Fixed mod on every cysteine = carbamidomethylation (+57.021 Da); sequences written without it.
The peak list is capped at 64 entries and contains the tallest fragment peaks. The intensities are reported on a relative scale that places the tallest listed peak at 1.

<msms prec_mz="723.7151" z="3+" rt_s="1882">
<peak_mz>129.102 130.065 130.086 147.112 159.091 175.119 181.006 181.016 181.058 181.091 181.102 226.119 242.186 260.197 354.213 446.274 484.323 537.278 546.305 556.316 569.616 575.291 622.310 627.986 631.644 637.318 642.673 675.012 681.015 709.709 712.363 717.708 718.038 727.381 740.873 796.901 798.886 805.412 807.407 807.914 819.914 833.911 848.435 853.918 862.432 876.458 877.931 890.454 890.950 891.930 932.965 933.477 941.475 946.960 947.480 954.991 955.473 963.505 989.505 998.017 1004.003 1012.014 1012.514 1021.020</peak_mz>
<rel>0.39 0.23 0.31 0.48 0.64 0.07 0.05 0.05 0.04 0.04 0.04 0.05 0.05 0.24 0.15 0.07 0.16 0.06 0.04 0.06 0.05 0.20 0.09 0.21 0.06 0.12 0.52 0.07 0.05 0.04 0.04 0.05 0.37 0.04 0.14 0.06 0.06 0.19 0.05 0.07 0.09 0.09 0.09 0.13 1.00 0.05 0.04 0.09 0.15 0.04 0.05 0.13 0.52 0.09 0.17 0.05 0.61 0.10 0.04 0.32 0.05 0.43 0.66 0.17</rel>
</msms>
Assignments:
- y(1)-H2O, 129.102
- y(1)-NH3, 130.086
- y(1), 147.112
- imm W, 159.091
- b(2)-H2O, 226.119
- y(2)-H2O, 242.186
- y(2), 260.197
- y(3), 446.274
- b(10) 2+, 546.305
- b(5), 556.316
- y(10)-H2O 2+, 637.318
- y(16) 3+, 642.673
- y(17) 3+, 681.015
- precursor-H2O 3+, 717.708
- precursor-NH3 3+, 718.038
- b(14)-NH3 2+, 796.901
- b(14) 2+, 805.412
- y(13) 2+, 807.407
- y(13) 2+ isotope, 807.914
- b(15)-NH3 2+, 853.918
- b(15) 2+, 862.432
- y(14)-H2O 2+, 876.458
- b(16)-NH3 2+, 946.960
- y(16)-NH3 2+, 954.991
- b(16) 2+, 955.473
- y(16) 2+, 963.505
- b(17) 2+, 1012.014
- y(17)-NH3 2+, 1012.514
- y(17) 2+, 1021.020
Candidate: KDVGRPQPGRENFQNWLK
ID confidence: highly likely, 90%
Modified residues: none | Molecular formula: C96H149N31O27 | Calculated mass: 2168.1239 Da | Error: -0.2 ppm | Matched intensity: 65% | Bond coverage: 8 of 17 | Protein's organism: Homo sapiens | Order not fixed by the main ion series: V3-R5, P6-R10, E11-Q14

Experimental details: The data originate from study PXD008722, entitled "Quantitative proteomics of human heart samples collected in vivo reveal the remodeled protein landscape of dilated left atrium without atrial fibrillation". The sample was sourced from Homo sapiens. Recorded for this sample: material: right atrium biopsy; clinical group: mitral valve regurgitation; fraction: 2. Cleavage enzyme: trypsin. The measurements used Q Exactive as the mass spectrometer and HCD for fragmentation.